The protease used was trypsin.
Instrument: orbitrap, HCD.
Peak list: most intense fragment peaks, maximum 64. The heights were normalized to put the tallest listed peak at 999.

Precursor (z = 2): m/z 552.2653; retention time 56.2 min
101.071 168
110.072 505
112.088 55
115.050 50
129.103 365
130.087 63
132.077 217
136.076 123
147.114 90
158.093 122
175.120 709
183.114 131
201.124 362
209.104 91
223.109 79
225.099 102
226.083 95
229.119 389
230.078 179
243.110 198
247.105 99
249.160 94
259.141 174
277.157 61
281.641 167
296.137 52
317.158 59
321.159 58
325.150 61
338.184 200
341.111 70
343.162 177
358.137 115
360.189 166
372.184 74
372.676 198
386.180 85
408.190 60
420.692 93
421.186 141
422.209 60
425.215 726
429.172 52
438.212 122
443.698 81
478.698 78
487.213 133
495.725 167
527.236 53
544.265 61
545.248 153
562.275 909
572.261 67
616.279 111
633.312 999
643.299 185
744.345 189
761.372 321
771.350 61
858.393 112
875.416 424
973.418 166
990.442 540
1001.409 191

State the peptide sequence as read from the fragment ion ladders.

Precursor (2+) at m/z 552.2653: neutral mass 1102.516 Da.

y series (read from the C-terminus; start 19.018, water plus a proton):
y1 175.120: +156.102 = R
y2 338.184: +163.064 = Y
y3 425.215: +87.031 = S
y4 562.275: +137.060 = H
y5 633.312: +71.037 = A
y6 761.372: +128.060 = Q
y7 875.416: +114.044 = N
y8 990.442: +115.026 = D
Whole peptide (MH+) minus the last y ion: 113.08 = L/I

b ladder (N-terminus first), start = proton (1.007):
b2 229.119: +228.112 = possibly D + L/I, or E + V, or M + P
b3 343.162: +114.043 = N

The assignment is LDNQAHSYR, and calculation gives its mass as 1102.516 Da. Note that the steps do not separate L from I.

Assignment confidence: secure
Fragment assignments: 633.31 is y5 | 562.28 is y4 | 425.22 is y3 | 175.12 is y1 | 990.44 is y8 | 110.07 is imm. H | 875.42 is y7 | 229.12 is b2 | 201.12 is a2 | 761.37 is y6 | 338.18 is y2 | 372.68 is y6-NH3^2+ | 243.11 is int NQ | 744.35 is y6-NH3 | 230.08 is int DN | 343.16 is b3 | 101.07 is imm. Q | 281.64 is y4^2+ | 495.73 is y8^2+ | 973.42 is y8-NH3 | 545.25 is y4-NH3 | 487.21 is y8-NH3^2+ | 136.08 is imm. Y | 158.09 is y1-NH3 | 438.21 is y7^2+ | 358.14 is int DNQ | 858.39 is y7-NH3 | 225.10 is int HS | 209.10 is int AH | 372.18 is y6-H2O^2+ | 325.15 is b3-H2O | 544.27 is y4-H2O | 408.19 is y3-NH3 | 317.16 is y5^2+ | 321.16 is y2-NH3 | 112.09 is imm. R-NH3 | 296.14 is int AHS | 429.17 is int DNQA